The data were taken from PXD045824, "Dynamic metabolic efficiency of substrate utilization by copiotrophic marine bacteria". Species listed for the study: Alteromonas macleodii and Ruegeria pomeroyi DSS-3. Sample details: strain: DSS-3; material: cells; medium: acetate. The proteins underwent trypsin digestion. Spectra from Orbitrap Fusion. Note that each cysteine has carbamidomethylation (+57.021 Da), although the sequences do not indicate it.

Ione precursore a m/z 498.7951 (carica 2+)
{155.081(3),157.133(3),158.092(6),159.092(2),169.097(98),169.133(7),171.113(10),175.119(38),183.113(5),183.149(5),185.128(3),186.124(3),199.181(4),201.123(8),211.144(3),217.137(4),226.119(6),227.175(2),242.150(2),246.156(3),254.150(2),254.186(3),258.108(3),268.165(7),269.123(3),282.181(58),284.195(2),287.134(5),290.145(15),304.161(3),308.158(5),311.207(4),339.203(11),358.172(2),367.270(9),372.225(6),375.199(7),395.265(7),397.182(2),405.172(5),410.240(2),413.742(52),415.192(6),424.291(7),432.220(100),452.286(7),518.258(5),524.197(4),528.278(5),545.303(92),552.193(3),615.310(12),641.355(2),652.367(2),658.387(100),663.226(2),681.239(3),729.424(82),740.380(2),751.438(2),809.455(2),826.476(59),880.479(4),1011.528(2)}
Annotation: [(175.119, "y1"), (304.161, "y2"), (375.199, "y3"), (432.220, "y4"), (545.303, "y5"), (658.387, "y6"), (729.424, "y7"), (826.476, "y8"), (413.742, "y8++"), (171.113, "b2"), (268.165, "b3"), (339.203, "b4"), (452.286, "b5"), (158.092, "y1-NH3"), (287.134, "y2-NH3"), (358.172, "y3-NH3"), (415.192, "y4-NH3"), (528.278, "y5-NH3"), (641.355, "y6-NH3"), (809.455, "y8-NH3"), (311.207, "a4"), (424.291, "a5"), (157.133, "int. AL-CO"), (169.097, "int. PA"), (183.149, "int. LP-CO"), (185.128, "int. AL"), (199.181, "int. LL-CO"), (211.144, "int. LP"), (227.175, "int. LL"), (242.150, "int. LGA"), (258.108, "int. GAE"), (282.181, "int. LPA"), (284.195, "int. LLG"), (395.265, "int. LPAL")]
Matches:
1. GLPALLGAER (99%)
PTMs: none
Chemical formula: C44H77N13O13
Theoretical neutral mass: 995.5764 Da
Mass error: -0.7 ppm
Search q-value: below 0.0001
Source protein: S-methyl-5'-thioadenosine phosphorylase (mtaP, Q5LNZ2)
Location: 243-252
Organism: Ruegeria pomeroyi
Observed mass: 995.576 Da